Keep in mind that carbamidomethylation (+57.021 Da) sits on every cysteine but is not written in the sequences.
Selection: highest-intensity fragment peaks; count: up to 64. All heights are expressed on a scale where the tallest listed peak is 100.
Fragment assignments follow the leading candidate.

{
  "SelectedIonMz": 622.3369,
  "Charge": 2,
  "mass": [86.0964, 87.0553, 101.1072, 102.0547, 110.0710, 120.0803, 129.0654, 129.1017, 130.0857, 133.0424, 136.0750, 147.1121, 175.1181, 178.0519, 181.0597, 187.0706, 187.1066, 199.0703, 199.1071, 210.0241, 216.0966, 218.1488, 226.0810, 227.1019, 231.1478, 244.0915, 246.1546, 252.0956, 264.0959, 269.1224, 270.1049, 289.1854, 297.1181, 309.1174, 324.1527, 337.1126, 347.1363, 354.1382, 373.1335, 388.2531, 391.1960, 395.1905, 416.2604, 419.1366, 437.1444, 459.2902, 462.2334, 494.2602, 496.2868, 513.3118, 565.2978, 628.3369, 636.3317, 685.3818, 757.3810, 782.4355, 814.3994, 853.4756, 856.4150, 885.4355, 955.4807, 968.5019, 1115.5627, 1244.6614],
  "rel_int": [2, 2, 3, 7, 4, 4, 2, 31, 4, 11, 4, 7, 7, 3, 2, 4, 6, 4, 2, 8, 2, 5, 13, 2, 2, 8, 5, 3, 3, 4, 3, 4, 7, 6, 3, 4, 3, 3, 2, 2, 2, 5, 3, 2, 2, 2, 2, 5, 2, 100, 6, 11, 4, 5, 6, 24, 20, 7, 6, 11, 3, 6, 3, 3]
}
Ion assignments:
y1 +K: 147.1121
y2 +A: 218.1488
y3 +A: 289.1854
y4 +V: 388.2531
y5 +A: 459.2902
y7 +PE: 685.3818
y8 +P: 782.4355
y9 +A: 853.4756
y10 +D: 968.5019
y11 +F: 1115.5627
b3 +KFD: 391.1960
b4 +A: 462.2334
b8: 856.4150
b9 +V: 955.4807
y1-H2O: 129.1017
y1-NH3: 130.0857
a1: 101.1072
int PPE: 324.1527
int APPE: 395.1905
int PPEAV: 494.2602
int PPEAVA: 565.2978
immonium E: 102.0547
immonium F: 120.0803
Proposed sequence: KFDAPPEAVAAK
Match probability: 99%
Competing matches: nothing close
PTMs: none
Formula: C57H90N14O17
Error: -1.3 ppm
Matched intensity: 33%
Bonds covered: 10 of 11
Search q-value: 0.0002
Termini: one end was not made by the enzyme
Residues whose order the peaks leave open: P6-E7

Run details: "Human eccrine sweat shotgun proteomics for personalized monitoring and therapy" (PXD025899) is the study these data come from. Sample: Homo sapiens. Sample details: material: eccrine sweat; clinical group: healthy. The proteins had been digested by trypsin. Instrument for these spectra: Q Exactive Plus. Note that fragments of known charge are reported as if singly charged.